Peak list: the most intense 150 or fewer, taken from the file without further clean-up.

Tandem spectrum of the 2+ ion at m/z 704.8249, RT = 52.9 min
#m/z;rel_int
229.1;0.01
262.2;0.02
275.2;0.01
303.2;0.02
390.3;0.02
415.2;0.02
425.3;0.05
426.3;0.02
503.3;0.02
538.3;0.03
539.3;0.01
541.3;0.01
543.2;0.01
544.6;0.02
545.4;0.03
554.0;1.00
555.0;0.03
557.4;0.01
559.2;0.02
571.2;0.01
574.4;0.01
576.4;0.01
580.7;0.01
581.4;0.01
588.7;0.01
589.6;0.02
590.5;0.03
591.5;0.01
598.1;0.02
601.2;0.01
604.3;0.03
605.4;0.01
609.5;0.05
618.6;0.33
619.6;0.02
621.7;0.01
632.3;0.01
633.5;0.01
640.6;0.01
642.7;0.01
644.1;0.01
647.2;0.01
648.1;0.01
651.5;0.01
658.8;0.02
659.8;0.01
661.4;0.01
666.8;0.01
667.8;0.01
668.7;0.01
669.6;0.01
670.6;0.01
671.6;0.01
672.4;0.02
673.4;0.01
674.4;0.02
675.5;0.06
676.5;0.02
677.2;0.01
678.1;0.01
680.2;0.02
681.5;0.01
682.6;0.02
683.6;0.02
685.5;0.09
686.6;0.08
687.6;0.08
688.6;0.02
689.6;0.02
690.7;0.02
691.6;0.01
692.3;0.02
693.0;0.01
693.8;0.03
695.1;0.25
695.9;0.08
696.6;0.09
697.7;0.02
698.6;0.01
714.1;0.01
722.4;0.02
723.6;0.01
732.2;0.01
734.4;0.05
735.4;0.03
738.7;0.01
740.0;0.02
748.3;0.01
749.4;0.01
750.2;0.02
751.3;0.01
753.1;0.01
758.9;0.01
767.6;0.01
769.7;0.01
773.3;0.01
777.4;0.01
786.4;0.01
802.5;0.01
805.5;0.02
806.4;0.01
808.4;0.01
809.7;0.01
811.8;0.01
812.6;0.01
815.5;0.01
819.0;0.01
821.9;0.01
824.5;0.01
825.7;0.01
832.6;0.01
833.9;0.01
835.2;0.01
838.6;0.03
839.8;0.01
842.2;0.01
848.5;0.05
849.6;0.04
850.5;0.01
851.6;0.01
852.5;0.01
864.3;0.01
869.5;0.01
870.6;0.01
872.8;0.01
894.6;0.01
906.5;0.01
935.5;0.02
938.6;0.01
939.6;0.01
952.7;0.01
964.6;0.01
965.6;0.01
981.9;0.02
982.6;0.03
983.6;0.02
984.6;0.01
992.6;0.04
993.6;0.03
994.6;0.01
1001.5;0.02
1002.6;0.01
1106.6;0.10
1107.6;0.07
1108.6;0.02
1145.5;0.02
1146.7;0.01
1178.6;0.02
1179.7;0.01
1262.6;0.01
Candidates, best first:
- [+42.0106]-MEPGNYATLDGAK	99%
Modifications: acetylation on the N-terminus | Chemical formula: C60H93N15O22S | Monoisotopic mass: 1407.6340 Da | Precursor error: +0.9 ppm | Intensity explained: 42% | Organism: Homo sapiens | Precursor neutral mass: 1407.635 Da | Residues whose order the peaks leave open: P3-N5, T8-L9, D10-K13
Fragment matches: y4 at 390.3 | y11++ at 554.0 | y6 at 604.3 | y6 isotope at 605.4 | y12++ at 618.6 | y7 at 675.5 | y7 isotope at 676.5 | b6 at 734.4 | b6 isotope at 735.4 | b7 at 805.5 | b7 isotope at 806.4 | y8 at 838.6 | y9-NH3 at 935.5 | y10-NH3 at 992.6 | y10-NH3 isotope at 993.6 | y11 at 1106.6 | y11 isotope at 1107.6

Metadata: Material from Homo sapiens was analysed. Conditions of this sample: material: breast cancer cell line chromatin; extract: chromatin immunoprecipitation (RIME). Proteolysis was carried out with trypsin. The instrument in this experiment was LTQ Orbitrap Velos; ions were fragmented by CID. Expect fragment mass errors of up to 0.5 m/z.